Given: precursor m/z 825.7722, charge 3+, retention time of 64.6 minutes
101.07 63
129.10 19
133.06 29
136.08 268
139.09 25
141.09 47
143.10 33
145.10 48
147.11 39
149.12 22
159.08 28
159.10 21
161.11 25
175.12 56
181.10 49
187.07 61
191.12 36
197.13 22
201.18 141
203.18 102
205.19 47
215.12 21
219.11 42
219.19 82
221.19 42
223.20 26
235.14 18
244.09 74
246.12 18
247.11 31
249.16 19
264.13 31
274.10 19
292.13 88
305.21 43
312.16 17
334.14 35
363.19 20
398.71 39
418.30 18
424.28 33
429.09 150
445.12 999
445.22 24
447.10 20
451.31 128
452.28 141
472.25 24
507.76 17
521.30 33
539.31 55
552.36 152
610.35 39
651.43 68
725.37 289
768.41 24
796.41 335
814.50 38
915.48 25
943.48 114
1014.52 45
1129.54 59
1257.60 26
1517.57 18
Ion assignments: y1 +K(itraq8) (451.31), y2 +T (552.36), y3 +V (651.43), y4 +Y (814.50), b1 +(itraq8)-F (452.28), b2 +S (539.31), b3 +A (610.35), b4 +D (725.37), b5 +A (796.41), b6 +F (943.48), b7 +A (1014.52), b8 +D (1129.54), b9 +Q (1257.60), b2-H2O (521.30), a1 (424.28), a5 (768.41), a6 (915.48), int. SAD (274.10), int. DAF (334.14), imm. Q (101.07), imm. Y (136.08), whole tag (305.21)
Top hit: (itraq8)-FSADAFADQLYQYVTK(itraq8) [0.99]
Formula: C101[13C]14H171N25[15N]2O33 | Monoisotopic mass: 2474.2943 Da | Mass error: +0.2 ppm | Cleavages seen: 13 of 15 | From protein: Alpha-1,3/1,6-mannosyltransferase ALG2 (Alg2, A6KJG8) | Measured neutral mass: 2474.295 Da | Residues the ladder does not order: L10-Q12

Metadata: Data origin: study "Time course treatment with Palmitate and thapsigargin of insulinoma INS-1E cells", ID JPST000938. This one is from Rattus rattus. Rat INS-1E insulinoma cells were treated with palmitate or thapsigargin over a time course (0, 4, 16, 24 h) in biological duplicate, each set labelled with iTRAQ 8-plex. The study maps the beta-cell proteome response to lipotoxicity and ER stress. Sample conditions: material: INS-1E insulinoma cells; strain: INS-1E. Digestion: trypsin. Instrument used: LTQ Orbitrap Velos. Fragmentation used: HCD.